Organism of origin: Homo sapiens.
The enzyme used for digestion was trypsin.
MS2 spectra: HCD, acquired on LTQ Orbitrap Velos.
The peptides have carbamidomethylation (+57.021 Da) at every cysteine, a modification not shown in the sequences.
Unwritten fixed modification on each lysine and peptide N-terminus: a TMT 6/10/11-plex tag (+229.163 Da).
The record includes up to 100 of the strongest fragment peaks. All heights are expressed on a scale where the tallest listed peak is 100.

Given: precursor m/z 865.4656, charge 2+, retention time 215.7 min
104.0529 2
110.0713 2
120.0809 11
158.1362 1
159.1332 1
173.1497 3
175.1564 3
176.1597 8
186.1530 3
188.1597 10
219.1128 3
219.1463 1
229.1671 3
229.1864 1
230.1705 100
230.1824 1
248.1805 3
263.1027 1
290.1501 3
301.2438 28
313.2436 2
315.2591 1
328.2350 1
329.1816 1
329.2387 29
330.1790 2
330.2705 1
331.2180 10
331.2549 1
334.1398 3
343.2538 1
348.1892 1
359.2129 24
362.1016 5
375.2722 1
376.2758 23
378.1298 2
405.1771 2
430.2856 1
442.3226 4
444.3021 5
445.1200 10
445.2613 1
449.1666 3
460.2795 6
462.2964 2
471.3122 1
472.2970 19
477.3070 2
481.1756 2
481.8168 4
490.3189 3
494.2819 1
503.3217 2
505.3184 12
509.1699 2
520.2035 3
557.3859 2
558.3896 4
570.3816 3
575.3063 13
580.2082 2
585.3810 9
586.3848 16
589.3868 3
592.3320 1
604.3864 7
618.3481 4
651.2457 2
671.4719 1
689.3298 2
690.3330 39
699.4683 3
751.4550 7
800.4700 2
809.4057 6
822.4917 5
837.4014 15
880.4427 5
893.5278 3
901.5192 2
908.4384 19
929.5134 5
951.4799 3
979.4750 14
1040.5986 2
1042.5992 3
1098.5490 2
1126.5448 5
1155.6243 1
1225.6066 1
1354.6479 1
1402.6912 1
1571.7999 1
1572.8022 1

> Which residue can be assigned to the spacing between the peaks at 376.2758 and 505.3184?
That is a gap of 129.0426, so it matches glutamate (E) (residue mass 129.0426).

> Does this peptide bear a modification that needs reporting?
No, none to report.

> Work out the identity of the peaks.
- M immonium, 104.0529
- F immonium, 120.0809
- internal-FA, 219.1128
- tag ion, 230.1705
- internal-DF, 263.1027
- internal-FAA, 290.1501
- a1, 301.2438
- b1, 329.2387
- internal-DFA, 334.1398
- internal-MDD, 362.1016
- y1, 376.2758
- internal-DDF, 378.1298
- internal-DFAA, 405.1771
- internal-DDFA, 449.1666
- b2, 460.2795
- y2, 505.3184
- internal-MDDF, 509.1699
- b3, 575.3063
- y3, 604.3864
- b4, 690.3330
- y4, 751.4550
- a5, 809.4057
- y5, 822.4917
- b5, 837.4014
- a6, 880.4427
- y6, 893.5278
- b6, 908.4384
- a7, 951.4799
- b7, 979.4750
- y7, 1040.5986
- a8, 1098.5490
- b8, 1126.5448
- y8, 1155.6243
- b9, 1225.6066
- b10, 1354.6479

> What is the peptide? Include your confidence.
VMDDFAAFVEK
Match confidence: confident

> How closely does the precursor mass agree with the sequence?
Calculation gives m/z 865.4654, hence an error of +0.2 ppm.

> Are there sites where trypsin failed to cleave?
Zero missed sites.

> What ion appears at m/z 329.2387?
At m/z 329.2387 the ion is b1, which denotes the first residue (V), charge 1+.

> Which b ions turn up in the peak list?
b1, b2, b3, b4, b5, b6, b7, b8, b9 and b10.